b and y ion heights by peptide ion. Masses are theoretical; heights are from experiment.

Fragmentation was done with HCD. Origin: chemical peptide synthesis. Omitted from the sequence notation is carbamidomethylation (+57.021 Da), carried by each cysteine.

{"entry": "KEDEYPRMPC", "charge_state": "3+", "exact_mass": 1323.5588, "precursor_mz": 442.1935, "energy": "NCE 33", "peak_mz": [179.048,258.145,276.101,330.651,373.172,407.142,459.719,502.214,525.240,563.243,573.766,660.296,665.278,762.330,918.432], "ab": [0.44,0.11,0.49,0.13,0.14,0.08,0.58,0.41,0.10,0.17,0.01,1.00,0.07,0.04,0.01], "assignment": ["y1","b2","y2","y5^2","b3","y3","b7^2","b4","b8^2","y4","b9^2","y5","b5","b6","b7"]}

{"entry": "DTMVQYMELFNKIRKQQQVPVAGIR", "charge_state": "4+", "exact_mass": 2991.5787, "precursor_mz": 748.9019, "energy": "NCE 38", "peak_mz": [175.119,217.082,288.203,306.695,348.122,416.262,447.191,515.330,612.383,665.737,690.415,708.752,711.451,746.957,752.432,806.786,811.005,839.510,849.472,868.026,941.560,967.568,998.102,1062.624,1128.144,1209.676,1223.722,1273.705], "ab": [0.49,0.56,0.04,0.11,0.26,0.12,0.06,0.07,1.00,0.08,0.16,0.08,0.16,0.21,0.12,0.23,0.22,0.07,0.06,0.47,0.66,0.07,0.49,0.47,0.47,0.30,0.04,0.07], "assignment": ["y1","b2","y2","y6^2","b3","y4","b4","y5","y6","y17^3","y12^2","y18^3","y7","y13^2","y19^3","y20^3","y14^2","y8","y21^3","y15^2","y16^2","y9","y17^2","y18^2","y19^2","y20^2","y11","y21^2"]}

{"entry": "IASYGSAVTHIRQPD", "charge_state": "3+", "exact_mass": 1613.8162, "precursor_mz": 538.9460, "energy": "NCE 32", "peak_mz": [134.045,185.128,231.098,272.160,359.156,383.204,433.728,483.262,515.257,518.780,562.296,590.807,628.341,672.339,715.855,751.373,765.400,866.448,965.516,987.489,1036.553,1123.585,1180.607], "ab": [0.06,0.58,0.23,0.12,0.03,0.07,0.11,0.05,0.34,0.09,0.18,0.67,0.28,0.37,1.00,0.53,0.32,0.57,0.21,0.03,0.12,0.06,0.17], "assignment": ["y1","b2","y2","b3","y3","y6^2","y7^2","y8^2","y4","y9^2","y10^2","y11^2","y5","y12^2","y13^2","y14^2","y6","y7","y8","b10","y9","y10","y11"]}

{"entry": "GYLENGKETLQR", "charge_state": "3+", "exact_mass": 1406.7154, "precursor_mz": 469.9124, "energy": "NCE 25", "peak_mz": [175.119,221.092,303.178,334.176,416.238,473.259,517.309,537.781,594.323,646.352,831.468,945.511], "ab": [0.02,0.11,0.02,0.02,0.02,0.18,0.04,0.28,1.00,0.05,0.02,0.02], "assignment": ["y1","b2","y2","b3","y7^2","y8^2","y4","y9^2","y10^2","y5","y7","y8"]}

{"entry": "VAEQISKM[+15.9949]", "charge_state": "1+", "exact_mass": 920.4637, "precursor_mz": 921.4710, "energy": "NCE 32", "peak_mz": [166.053,171.113,294.148,300.155,381.180,428.214,494.264,541.298,622.323,628.330,751.365,756.425,822.403], "ab": [0.08,0.24,0.46,0.29,0.82,1.00,0.29,0.57,0.08,0.20,0.11,0.11,0.04], "assignment": ["y1","b2","y2","b3","y3","b4","y4","b5","y5","b6","y6","b7","y7"]}

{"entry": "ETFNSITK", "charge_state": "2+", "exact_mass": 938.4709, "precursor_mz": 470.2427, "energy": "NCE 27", "peak_mz": [147.113,231.098,248.160,355.198,361.245,405.721,448.277,562.320,709.388,810.436], "ab": [0.33,0.11,0.66,0.29,0.18,0.06,0.71,1.00,0.98,0.15], "assignment": ["y1","b2","y2","y6^2","y3","y7^2","y4","y5","y6","y7"]}

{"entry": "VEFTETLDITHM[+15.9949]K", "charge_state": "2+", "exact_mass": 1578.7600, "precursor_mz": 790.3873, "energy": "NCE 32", "peak_mz": [147.113,229.118,294.148,376.187,431.207,477.234,487.752,532.255,552.274,602.798,606.277,645.339,676.332,707.325,740.853,760.366,873.450,974.498,1103.540,1204.588,1351.656], "ab": [0.07,1.00,0.19,0.17,0.24,0.09,0.05,0.28,0.07,0.15,0.05,0.19,0.20,0.05,0.07,0.37,0.27,0.44,0.31,0.29,0.19], "assignment": ["y1","b2","y2","b3","y3","b4","y8^2","y4","y9^2","y10^2","b5","y5","y11^2","b6","y12^2","y6","y7","y8","y9","y10","y11"]}

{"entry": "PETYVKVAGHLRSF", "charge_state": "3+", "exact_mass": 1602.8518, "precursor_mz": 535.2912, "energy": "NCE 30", "peak_mz": [166.086,227.103,253.118,328.150,330.185,358.696,394.214,409.219,443.748,444.745,491.214,507.796,522.303,541.785,557.330,590.282,638.862,659.362,689.385,716.384,718.377,719.894,753.907,787.421,817.445,886.489,888.483,1014.584,1113.653], "ab": [0.64,0.60,0.02,0.16,0.15,0.10,0.18,0.15,0.14,0.05,0.10,0.24,0.20,0.03,0.26,0.13,0.21,0.14,1.00,0.35,0.06,0.03,0.55,0.49,0.02,0.24,0.02,0.11,0.03], "assignment": ["y1","b2","y2","b3","y5^2","y6^2","y7^2","y3","y8^2","b8^2","b4","y9^2","y4","b10^2","y10^2","b5","y11^2","y5","y12^2","y6","b6","b13^2","y13^2","y7","b7","y8","b8","y9","y10"]}

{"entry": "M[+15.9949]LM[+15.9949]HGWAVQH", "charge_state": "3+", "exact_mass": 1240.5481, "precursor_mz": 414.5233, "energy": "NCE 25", "peak_mz": [156.077,192.106,227.624,284.135,320.664,349.174,383.204,394.665,417.704,454.241,491.222,547.764,640.320,697.342,834.401,859.359], "ab": [1.00,0.05,0.13,0.19,0.09,0.08,0.39,0.07,0.19,0.86,0.53,0.24,0.13,0.15,0.06,0.11], "assignment": ["y1","y3^2","y4^2","y2","y5^2","y6^2","y3","b6^2","y7^2","y4","y8^2","y9^2","y5","y6","y7","b7"]}